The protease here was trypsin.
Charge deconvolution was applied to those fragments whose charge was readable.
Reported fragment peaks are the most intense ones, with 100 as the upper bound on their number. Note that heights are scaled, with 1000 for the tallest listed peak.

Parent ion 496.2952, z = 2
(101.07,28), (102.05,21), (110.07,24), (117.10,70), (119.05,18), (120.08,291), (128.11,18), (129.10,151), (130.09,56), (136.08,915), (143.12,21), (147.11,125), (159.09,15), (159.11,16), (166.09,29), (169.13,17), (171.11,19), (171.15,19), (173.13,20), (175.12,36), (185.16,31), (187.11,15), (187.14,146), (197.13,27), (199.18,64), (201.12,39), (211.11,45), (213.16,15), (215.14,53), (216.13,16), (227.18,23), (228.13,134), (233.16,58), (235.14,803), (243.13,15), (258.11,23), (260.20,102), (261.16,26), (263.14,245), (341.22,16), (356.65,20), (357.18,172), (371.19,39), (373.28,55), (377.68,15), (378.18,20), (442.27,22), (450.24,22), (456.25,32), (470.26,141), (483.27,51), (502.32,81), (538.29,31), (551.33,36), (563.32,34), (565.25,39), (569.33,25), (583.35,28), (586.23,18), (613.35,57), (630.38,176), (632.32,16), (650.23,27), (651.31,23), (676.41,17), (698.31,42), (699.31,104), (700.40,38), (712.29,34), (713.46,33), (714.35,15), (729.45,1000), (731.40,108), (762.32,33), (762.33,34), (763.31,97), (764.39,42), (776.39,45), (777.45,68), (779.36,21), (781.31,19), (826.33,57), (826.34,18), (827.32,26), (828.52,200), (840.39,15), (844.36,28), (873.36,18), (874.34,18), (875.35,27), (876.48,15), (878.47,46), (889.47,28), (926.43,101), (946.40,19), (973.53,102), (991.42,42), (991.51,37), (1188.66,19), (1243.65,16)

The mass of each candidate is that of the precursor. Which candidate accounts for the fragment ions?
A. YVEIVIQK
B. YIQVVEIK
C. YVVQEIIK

Which one? C, YVVQEIIK. For the b and y ions, the match counts are 4 for A, 3 for B and 8 for C.

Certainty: high
Assignments: 101.07 is immonium Q | 102.05 is immonium E | 129.10 is y1-H2O+ | 130.09 is y1-NH3+ | 136.08 is immonium Y | 147.11 is y1+ | 199.18 is int II-CO | 215.14 is int EI-CO | 227.18 is int II | 228.13 is int VQ | 235.14 is a2+ | 243.13 is int EI | 258.11 is int QE | 260.20 is y2+ | 263.14 is b2+ | 357.18 is int VQE | 371.19 is int QEI | 373.28 is y3+ | 456.25 is int VVQE | 470.26 is int VQEI | 502.32 is y4+ | 613.35 is y5-NH3+ | 630.38 is y5+ | 729.45 is y6+ | 828.52 is y7+